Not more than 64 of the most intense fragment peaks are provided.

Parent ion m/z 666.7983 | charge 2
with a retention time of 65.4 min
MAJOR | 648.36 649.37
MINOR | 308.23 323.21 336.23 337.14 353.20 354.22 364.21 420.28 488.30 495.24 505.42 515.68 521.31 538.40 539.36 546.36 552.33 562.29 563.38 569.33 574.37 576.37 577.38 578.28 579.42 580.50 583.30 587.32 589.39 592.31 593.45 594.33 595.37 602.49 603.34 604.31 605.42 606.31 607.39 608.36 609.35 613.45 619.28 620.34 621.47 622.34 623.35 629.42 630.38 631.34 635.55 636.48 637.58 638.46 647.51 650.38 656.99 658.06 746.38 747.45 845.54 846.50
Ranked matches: {"AEDTAVYYC[Carbamidomethyl]AR[Methyl]": "40%"}
Fragment assignments: 420.28 [y3], 488.30 [b5], 569.33 [b6-18], 583.30 [y4], 587.32 [b6], 622.34 [y10-18^2], 631.34 [y10^2], 746.38 [y5], 747.45 [y5 13C]

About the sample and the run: The sample was prepared from Homo sapiens. Recorded for this sample: material: carotid atherosclerotic plaque tissue; clinical group: carotid atherosclerosis; method: SDS-PAGE in-gel tryptic digest, label-free LC-MS/MS; fraction: gel band 20. The digestion used trypsin. Precursor fragmentation: CID. The fragment scans are low resolution (about ±0.5 m/z).